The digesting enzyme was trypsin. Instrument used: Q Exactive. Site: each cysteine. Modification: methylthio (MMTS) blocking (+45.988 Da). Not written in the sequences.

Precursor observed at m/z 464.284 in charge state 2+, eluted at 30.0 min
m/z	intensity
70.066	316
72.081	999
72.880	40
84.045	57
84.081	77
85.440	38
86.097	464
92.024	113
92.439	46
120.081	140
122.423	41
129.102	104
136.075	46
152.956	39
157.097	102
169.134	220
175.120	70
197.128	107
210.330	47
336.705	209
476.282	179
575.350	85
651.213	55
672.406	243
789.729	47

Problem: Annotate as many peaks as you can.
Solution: immonium P = 70.066; immonium V = 72.081; immonium L/I = 86.097; a2 = 129.102; b2 = 157.097; internal-VP-CO = 169.134; y1 = 175.120; internal-VP = 197.128; y6^2 = 336.705; y4 = 476.282; y5 = 575.350; y6 = 672.406

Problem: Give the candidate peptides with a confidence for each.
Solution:
#1 VGVPVTSLR, probability 0.99